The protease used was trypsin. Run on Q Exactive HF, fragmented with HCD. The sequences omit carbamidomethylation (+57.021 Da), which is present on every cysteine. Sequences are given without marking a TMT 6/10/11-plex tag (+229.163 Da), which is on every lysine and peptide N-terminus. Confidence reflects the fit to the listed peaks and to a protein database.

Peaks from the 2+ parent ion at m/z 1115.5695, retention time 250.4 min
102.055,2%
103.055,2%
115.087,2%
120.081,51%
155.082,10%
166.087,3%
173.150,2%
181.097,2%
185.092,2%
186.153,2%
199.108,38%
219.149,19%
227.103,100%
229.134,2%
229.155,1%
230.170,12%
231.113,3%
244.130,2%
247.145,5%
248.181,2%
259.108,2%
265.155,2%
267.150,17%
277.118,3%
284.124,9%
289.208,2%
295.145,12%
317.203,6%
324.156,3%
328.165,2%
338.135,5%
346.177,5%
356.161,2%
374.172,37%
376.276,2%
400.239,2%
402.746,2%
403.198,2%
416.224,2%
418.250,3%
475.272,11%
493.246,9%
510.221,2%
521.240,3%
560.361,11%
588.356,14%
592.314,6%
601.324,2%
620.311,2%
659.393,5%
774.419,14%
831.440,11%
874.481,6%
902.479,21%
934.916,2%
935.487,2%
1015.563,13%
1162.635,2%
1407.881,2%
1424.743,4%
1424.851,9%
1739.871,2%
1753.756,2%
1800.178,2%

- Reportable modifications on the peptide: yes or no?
  Modifications to report: none.

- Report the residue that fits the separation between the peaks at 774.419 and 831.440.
  The gap comes to 57.021. The residue that fits is glycine (G), residue mass 57.021.

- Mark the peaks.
  166.087 y1 +F, 265.155 y2 +V, 317.203 b1 +S, 418.250 b2 +T, 475.272 b3 +G, 588.356 b4 +I, 659.393 b5 +A, 774.419 b6 +D, 831.440 b7 +G, 902.479 b8 +A, 1015.563 b9 +L, 1162.635 b10 +F, 247.145 y2-H2O, 400.239 b2-H2O, 289.208 a1, 560.361 a4, 874.481 a8, 284.124 internal-GPE, 324.156 internal-PEP, 356.161 internal-PEF-H2O, 374.172 internal-PEF, 521.240 internal-PEFF, 620.311 internal-PEFFV, 102.055 imm E, 120.081 imm F, 230.170 cleaved tag

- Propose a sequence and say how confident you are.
  STGIADGALFGPEPEFFVF
Estimated confidence: 0.99

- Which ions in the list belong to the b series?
  b1, b2, b3, b4, b5, b6, b7, b8, b9 and b10.

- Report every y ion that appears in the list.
  y1 and y2.

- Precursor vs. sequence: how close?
  By calculation the m/z is 1115.5671, which means an error of +2.1 ppm.

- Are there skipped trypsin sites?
  None present.